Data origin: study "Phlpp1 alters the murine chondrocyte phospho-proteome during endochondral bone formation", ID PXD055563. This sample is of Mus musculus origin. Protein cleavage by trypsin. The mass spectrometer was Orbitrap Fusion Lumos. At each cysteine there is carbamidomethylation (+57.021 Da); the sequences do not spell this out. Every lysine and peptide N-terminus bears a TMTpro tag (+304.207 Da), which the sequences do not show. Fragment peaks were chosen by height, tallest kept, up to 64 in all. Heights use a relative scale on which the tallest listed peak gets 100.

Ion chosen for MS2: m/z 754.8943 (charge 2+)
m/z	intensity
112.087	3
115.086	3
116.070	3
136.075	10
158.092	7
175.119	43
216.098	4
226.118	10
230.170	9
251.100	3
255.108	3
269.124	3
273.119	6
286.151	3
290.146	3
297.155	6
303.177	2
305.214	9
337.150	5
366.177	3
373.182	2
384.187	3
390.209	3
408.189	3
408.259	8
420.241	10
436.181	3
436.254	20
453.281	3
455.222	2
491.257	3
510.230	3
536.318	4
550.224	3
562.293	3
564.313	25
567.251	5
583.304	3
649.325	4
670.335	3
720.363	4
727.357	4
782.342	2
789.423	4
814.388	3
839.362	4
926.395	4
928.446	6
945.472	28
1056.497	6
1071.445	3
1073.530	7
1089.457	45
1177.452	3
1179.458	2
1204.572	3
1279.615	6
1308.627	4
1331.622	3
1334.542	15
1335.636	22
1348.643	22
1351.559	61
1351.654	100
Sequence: MQPQASATSQR
Estimated confidence: 0.99
Alternatives: none
Modified residues: only the fixed ones | Calculated monoisotopic mass: 1507.7738 Da | Intensity explained: 33% | Cleavages seen: 9 of 10 | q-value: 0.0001 | Protein match: Isoform 2 of SLAIN motif-containing protein 2 (Slain2, Q8CI08-2) | Residues: 448-458 | Protein's organism: Mus musculus
Annotated peaks:
112.087	3	imm R-NH3
115.086	3	unassigned
116.070	3	unassigned
136.075	10	unassigned
158.092	7	y1-NH3
175.119	43	y1
216.098	4	unassigned
226.118	10	unassigned
230.170	9	unassigned
251.100	3	unassigned
255.108	3	unassigned
269.124	3	unassigned
273.119	6	unassigned
286.151	3	y2-NH3
290.146	3	unassigned
297.155	6	int. PQA
303.177	2	y2
305.214	9	cleaved tag
337.150	5	unassigned
366.177	3	unassigned
373.182	2	y3-NH3
384.187	3	int. PQAS
390.209	3	y3
408.189	3	unassigned
408.259	8	a1
420.241	10	unassigned
436.181	3	unassigned
436.254	20	b1
453.281	3	unassigned
455.222	2	int. PQASA
491.257	3	y4
510.230	3	unassigned
536.318	4	a2
550.224	3	unassigned
562.293	3	y5
564.313	25	b2
567.251	5	unassigned
583.304	3	unassigned
649.325	4	y6
670.335	3	unassigned
720.363	4	y7
727.357	4	unassigned
782.342	2	unassigned
789.423	4	b4
814.388	3	unassigned
839.362	4	unassigned
926.395	4	unassigned
928.446	6	y9-NH3
945.472	28	y9
1056.497	6	y10-NH3
1071.445	3	unassigned
1073.530	7	y10
1089.457	45	unassigned
1177.452	3	unassigned
1179.458	2	unassigned
1204.572	3	unassigned
1279.615	6	unassigned
1308.627	4	unassigned
1331.622	3	unassigned
1334.542	15	unassigned
1335.636	22	unassigned
1348.643	22	unassigned
1351.559	61	unassigned
1351.654	100	unassigned